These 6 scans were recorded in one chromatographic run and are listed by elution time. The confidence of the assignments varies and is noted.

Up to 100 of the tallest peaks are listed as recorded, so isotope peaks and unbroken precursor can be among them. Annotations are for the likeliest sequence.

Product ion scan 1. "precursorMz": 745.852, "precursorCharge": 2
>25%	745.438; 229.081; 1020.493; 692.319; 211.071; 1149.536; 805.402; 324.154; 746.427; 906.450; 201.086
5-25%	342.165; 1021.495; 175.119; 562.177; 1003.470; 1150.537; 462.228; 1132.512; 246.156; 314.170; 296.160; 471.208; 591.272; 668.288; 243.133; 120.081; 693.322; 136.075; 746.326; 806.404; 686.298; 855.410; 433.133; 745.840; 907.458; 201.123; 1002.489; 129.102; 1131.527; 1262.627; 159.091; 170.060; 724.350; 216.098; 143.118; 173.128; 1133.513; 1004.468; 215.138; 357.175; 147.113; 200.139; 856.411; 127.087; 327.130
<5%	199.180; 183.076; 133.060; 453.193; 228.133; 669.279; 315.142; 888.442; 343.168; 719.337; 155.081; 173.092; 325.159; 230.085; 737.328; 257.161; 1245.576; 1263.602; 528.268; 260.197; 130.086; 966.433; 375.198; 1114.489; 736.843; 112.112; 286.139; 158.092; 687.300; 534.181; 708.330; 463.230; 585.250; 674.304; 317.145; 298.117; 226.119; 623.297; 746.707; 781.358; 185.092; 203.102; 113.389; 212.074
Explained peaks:
- 175.119: y1 +R
- 246.156: y2 +A
- 375.198: y3 +E
- 462.228: y4 +S
- 591.272: y5 +E
- 692.319: y6 +T
- 805.402: y7 +L
- 906.450: y8 +T
- 1020.493: y9 +N
- 1149.536: y10 +E
- 1262.627: y11 +L
- 229.081: b2 +[Delta:H(2)C(2)]-DS
- 342.165: b3 +L
- 471.208: b4 +E
- 585.250: b5 +N
- 686.298: b6 +T
- 158.092: y1-NH3
- 674.304: y6-H2O
- 888.442: y8-H2O
- 1002.489: y9-H2O
- 1003.470: y9-NH3
- 1131.527: y10-H2O
- 1132.512: y10-NH3
- 623.297: y11-NH3^2+
- 211.071: b2-H2O
- 324.154: b3-H2O
- 453.193: b4-H2O
- 668.288: b6-H2O
- 201.086: a2
- 314.170: a3
- 736.843: parent-H2O^2+
- 173.128: int SL-CO
- 201.123: int SL
- 215.138: int TL
- 216.098: int NT
- 243.133: int LE
- 357.175: int LEN
- 212.074: b2-H2O iso1
- 230.085: b2 iso1
- 325.159: b3-H2O iso1
- 343.168: b3 iso1
- 463.230: y4 iso1
- 687.300: b6 iso1
- 693.322: y6 iso1
- 806.404: y7 iso1
- 907.458: y8 iso1
- 1004.468: y9-NH3 iso1
- 1021.495: y9 iso1
- 1133.513: y10-NH3 iso1
- 1150.537: y10 iso1
Peptide: [Delta:H(2)C(2)]-DSLENTLTESEAR (85%); or another sequence or form (15%)

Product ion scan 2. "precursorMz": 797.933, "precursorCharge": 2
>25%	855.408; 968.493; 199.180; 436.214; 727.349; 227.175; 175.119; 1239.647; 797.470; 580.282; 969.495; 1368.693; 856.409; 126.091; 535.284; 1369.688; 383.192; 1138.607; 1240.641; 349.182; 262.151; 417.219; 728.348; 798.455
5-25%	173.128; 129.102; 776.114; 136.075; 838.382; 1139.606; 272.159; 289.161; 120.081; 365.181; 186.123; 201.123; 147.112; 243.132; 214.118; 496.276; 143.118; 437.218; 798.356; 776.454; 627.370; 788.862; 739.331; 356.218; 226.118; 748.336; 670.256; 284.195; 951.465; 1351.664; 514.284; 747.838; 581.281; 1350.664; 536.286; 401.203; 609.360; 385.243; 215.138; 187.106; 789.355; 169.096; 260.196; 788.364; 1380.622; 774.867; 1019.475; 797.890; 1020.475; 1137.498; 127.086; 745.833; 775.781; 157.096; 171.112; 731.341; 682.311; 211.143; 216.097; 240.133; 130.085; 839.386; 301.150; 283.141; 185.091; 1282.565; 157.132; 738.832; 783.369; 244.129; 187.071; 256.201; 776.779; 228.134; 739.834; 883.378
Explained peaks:
- 175.119: y1 +R
- 289.161: y2 +N
- 417.219: y3 +Q
- 580.282: y4 +Y
- 727.349: y5 +F
- 855.408: y6 +Q
- 968.493: y7 +L
- 1138.607: y8 +K[Acetyl]
- 1239.647: y9 +T
- 1368.693: y10 +E
- 227.175: b2 +LL
- 356.218: b3 +E
- 627.370: b5 +TK[Acetyl]
- 838.382: y6-NH3
- 951.465: y7-NH3
- 1351.664: y10-NH3
- 609.360: b5-H2O
- 199.180: a2
- 215.138: int LE-CO
- 243.132: int LE
- 256.201: int K[Acetyl]L-CO
- 272.159: int TK[Acetyl]
- 284.195: int K[Acetyl]L
- 383.192: int ETK[Acetyl]-H2O
- 385.243: int TK[Acetyl]L
- 401.203: int ETK[Acetyl]
- 514.284: int LETK[Acetyl]
- 120.081: immonium F
- 126.091: immonium K(ac)-NH3
- 136.075: immonium Y
- 143.118: immonium K(ac)
- 581.281: y4 iso1
- 728.348: y5 iso1
- 839.386: y6-NH3 iso1
- 856.409: y6 iso1
- 969.495: y7 iso1
- 1139.606: y8 iso1
- 1240.641: y9 iso1
- 1369.688: y10 iso1
Peptide: LLETK[Acetyl]LQFYQNR (90%)
Formula: C73H115N19O21

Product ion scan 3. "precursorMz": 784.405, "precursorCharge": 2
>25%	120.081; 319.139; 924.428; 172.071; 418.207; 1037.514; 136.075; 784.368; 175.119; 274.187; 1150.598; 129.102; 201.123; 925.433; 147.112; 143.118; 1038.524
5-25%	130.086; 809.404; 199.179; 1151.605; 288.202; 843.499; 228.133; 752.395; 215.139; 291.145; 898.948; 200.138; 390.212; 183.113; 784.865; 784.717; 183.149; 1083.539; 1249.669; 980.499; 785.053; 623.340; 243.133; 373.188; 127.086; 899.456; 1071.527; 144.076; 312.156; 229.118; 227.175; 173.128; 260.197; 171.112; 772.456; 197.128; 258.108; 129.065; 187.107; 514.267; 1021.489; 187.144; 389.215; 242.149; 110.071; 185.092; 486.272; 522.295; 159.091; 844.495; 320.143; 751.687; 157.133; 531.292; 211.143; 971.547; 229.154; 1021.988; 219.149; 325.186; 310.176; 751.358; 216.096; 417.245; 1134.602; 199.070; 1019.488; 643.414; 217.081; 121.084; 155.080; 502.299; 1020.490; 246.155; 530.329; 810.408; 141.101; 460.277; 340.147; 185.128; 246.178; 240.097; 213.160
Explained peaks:
- 147.112: y1 +K
- 246.178: y2 +V
- 522.295: y4 +FE
- 623.340: y5 +T
- 809.404: y7 +GE
- 924.428: y8 +D
- 1037.514: y9 +L
- 1150.598: y10 +L
- 1249.669: y11 +V
- 172.071: b2 +[Carbamidomethyl]-GG
- 319.139: b3 +F
- 418.207: b4 +V
- 531.292: b5 +L
- 129.102: y1-H2O
- 130.086: y1-NH3
- 229.154: y2-NH3
- 144.076: a2
- 291.145: a3
- 390.212: a4
- 199.179: int LL-CO
- 201.123: int LD-CO
- 213.160: int VL
- 227.175: int LL
- 229.118: int LD
- 120.081: immonium F
- 121.084: immonium F iso1
- 320.143: b3 iso1
- 810.408: y7 iso1
- 925.433: y8 iso1
- 1038.524: y9 iso1
- 1151.605: y10 iso1
Peptide: [Carbamidomethyl]-GGFVLLDGETFEVK (75%); or another sequence or form (25%)

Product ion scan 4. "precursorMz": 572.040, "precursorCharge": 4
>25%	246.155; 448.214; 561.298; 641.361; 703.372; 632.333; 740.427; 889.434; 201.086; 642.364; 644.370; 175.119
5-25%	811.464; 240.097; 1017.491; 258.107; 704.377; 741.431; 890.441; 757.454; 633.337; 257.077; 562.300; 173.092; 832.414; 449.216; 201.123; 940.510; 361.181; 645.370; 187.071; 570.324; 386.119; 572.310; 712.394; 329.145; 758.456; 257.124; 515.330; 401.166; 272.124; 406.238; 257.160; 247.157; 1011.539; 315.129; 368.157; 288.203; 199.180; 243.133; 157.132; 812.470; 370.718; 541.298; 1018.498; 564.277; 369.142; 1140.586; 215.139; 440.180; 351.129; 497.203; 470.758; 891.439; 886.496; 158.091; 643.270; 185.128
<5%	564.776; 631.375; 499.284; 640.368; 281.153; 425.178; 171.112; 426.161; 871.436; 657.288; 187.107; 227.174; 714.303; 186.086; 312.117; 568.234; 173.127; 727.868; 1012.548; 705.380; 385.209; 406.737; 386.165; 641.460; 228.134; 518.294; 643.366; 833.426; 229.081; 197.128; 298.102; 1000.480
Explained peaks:
- 175.119: y1 +R
- 246.155: y2 +A
- 361.181: y3 +D
- 448.214: y4 +S
- 561.298: y5 +L
- 281.153: y5^2+
- 632.333: y6 +A
- 703.372: y7 +A
- 832.414: y8 +E
- 889.434: y9 +G
- 1017.491: y10 +Q
- 257.160: b2 +[Carbamidomethyl]-AK
- 499.284: b4 +LE
- 570.324: b5 +A
- 641.361: b6 +A
- 740.427: b7 +V
- 370.718: b7^2+
- 811.464: b8 +A
- 406.238: b8^2+
- 940.510: b9 +E
- 470.758: b9^2+
- 1011.539: b10 +A
- 1140.586: b11 +E
- 158.091: y1-NH3
- 564.277: y11-H2O^2+
- 157.132: int AL-CO
- 171.112: int AV
- 173.092: int EA-CO
- 173.127: int LS-CO
- 185.128: int AL
- 186.086: int QG
- 187.071: int GE
- 201.086: int EA
- 201.123: int LS
- 215.139: int LE-CO
- 240.097: int EQ-H2O
- 243.133: int LE
- 257.124: int QQ
- 258.107: int EQ
- 272.124: int EAA
- 315.129: int QGE
- 329.145: int AEQ
- 368.157: int EQQ-H2O
- 385.209: int LEAA
- 386.165: int EQQ
- 401.166: int AEAE
- 247.157: y2 iso1
- 406.737: b8^2+ iso1
- 449.216: y4 iso1
- 562.300: y5 iso1
- 564.776: y11-H2O^2+ iso1
- 633.337: y6 iso1
- 642.364: b6 iso1
- 643.366: b6 iso2
- 704.377: y7 iso1
- 705.380: y7 iso2
- 741.431: b7 iso1
- 812.470: b8 iso1
- 890.441: y9 iso1
- 891.439: y9 iso2
- 1012.548: b10 iso1
- 1018.498: y10 iso1
Peptide: [Carbamidomethyl]-AKLEAAVAEAEQQGEAALSDAR (45%); or AK[Carbamidomethyl]LEAAVAEAEQQGEAALSDAR (20%); or another sequence or form (35%)

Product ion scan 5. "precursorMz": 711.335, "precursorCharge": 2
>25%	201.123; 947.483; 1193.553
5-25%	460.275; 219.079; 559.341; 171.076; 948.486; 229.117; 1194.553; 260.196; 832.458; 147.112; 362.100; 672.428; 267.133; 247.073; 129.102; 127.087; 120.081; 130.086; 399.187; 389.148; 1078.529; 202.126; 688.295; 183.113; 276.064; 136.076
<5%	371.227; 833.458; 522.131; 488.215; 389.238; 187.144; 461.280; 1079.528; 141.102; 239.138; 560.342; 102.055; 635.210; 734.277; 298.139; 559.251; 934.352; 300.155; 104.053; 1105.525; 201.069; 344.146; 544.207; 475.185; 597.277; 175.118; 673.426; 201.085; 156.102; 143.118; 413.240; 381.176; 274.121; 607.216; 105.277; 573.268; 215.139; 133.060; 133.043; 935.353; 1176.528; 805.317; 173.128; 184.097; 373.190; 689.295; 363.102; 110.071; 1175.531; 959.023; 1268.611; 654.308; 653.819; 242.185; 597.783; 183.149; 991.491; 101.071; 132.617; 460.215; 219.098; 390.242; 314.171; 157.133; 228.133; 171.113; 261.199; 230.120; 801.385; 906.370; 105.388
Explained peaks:
- 147.112: y1 +K
- 260.196: y2 +I
- 389.238: y3 +E
- 460.275: y4 +A
- 559.341: y5 +V
- 672.428: y6 +I
- 832.458: y7 +C[Carbamidomethyl]
- 947.483: y8 +D
- 1078.529: y9 +M
- 1193.553: y10 +N[Deamidated]
- 597.277: y10^2+
- 653.819: y11^2+ +L
- 229.117: b2 +DL
- 344.146: b3 +N[Deamidated]
- 475.185: b4 +M
- 129.102: y1-H2O
- 130.086: y1-NH3
- 242.185: y2-H2O
- 371.227: y3-H2O
- 1175.531: y10-H2O
- 1176.528: y10-NH3
- 201.123: a2
- 143.118: int VA-CO
- 171.113: int VA
- 201.085: int AE
- 219.079: int N[Deamidated]M-CO
- 247.073: int N[Deamidated]M
- 274.121: int C[Carbamidomethyl]I
- 276.064: int DC[Carbamidomethyl]
- 300.155: int VAE
- 314.171: int AEI
- 362.100: int N[Deamidated]MD
- 373.190: int C[Carbamidomethyl]IV
- 389.148: int DC[Carbamidomethyl]I
- 413.240: int IVAE
- 488.215: int DC[Carbamidomethyl]IV
- 522.131: int N[Deamidated]MDC[Carbamidomethyl]
- 102.055: immonium E
- 104.053: immonium M
- 133.043: immonium C(cam)
- 202.126: a2 iso1
- 230.120: b2 iso1
- 261.199: y2 iso1
- 363.102: int N[Deamidated]MD iso1
- 390.242: y3 iso1
- 461.280: y4 iso1
- 560.342: y5 iso1
- 597.783: y10^2+ iso1
- 673.426: y6 iso1
- 833.458: y7 iso1
- 948.486: y8 iso1
- 1079.528: y9 iso1
- 1194.553: y10 iso1
Peptide: DLN[Deamidated]MDC[Carbamidomethyl]IVAEIK (99%)
Formula: C59H100N14O22S2

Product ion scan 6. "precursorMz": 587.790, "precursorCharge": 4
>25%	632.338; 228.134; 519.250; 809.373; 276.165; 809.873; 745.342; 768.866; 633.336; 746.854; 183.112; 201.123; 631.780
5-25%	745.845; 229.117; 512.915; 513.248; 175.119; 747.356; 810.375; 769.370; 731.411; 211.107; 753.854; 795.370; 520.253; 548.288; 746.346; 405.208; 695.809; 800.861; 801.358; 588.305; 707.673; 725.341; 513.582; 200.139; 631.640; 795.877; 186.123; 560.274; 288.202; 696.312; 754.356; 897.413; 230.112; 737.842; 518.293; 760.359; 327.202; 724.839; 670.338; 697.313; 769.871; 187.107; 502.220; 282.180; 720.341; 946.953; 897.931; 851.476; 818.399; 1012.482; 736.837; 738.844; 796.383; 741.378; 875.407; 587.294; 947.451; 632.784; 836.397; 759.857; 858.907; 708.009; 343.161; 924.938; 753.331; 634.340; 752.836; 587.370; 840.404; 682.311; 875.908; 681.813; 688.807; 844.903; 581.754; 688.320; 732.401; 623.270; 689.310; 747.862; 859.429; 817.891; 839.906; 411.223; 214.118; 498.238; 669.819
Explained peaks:
- 175.119: y1 +R
- 276.165: y2 +T
- 405.208: y3 +E
- 519.250: y4 +N
- 632.338: y5 +L
- 731.411: y6 +V
- 669.819: y11^2+
- 720.341: y12^2+ +T
- 768.866: y13^2+ +P
- 839.906: y15^2+ +AA
- 897.413: y16^2+ +D
- 946.953: y17^2+ +V
- 228.134: b2 +LN
- 327.202: b3 +V
- 670.338: b6 +EVD
- 741.378: b7 +A
- 502.220: y4-NH3
- 759.857: y13-H2O^2+
- 760.359: y13-NH3^2+
- 211.107: b2-NH3
- 200.139: a2
- 183.112: int TV-H2O
- 186.123: int NV-CO
- 201.123: int TV
- 214.118: int NV
- 229.117: int VE
- 343.161: int NVE
- 520.253: y4 iso1
- 633.336: y5 iso1
- 634.340: y5 iso2
- 769.370: y13^2+ iso1
- 769.871: y13^2+ iso2
- 840.404: y15^2+ iso1
- 947.451: y17^2+ iso1
Peptide: LNVEVDAAPTVDLNQVLNETR with a calcium ion in place of two protons (+37.947 Da) (unlocalised) (90%)

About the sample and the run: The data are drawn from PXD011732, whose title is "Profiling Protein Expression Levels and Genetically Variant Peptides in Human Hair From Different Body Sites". Sample: Homo sapiens. Hair shafts from four body sites of subjects were analysed by label-free shotgun proteomics to test whether protein profiles and genetically variant peptides depend on anatomic site. The aim is forensic identification of individuals and of the site of origin of hair. Hair shafts were rinsed and heated overnight in sodium dodecanoate buffer with dithioerythritol, alkylated with iodoacetamide, and detergent was removed by ethyl acetate extraction; trypsin digestion; nanoLC-MS/MS on a Q Exactive Orbitrap. Cleaved with trypsin. Mass spectrometer Q Exactive, fragmentation HCD.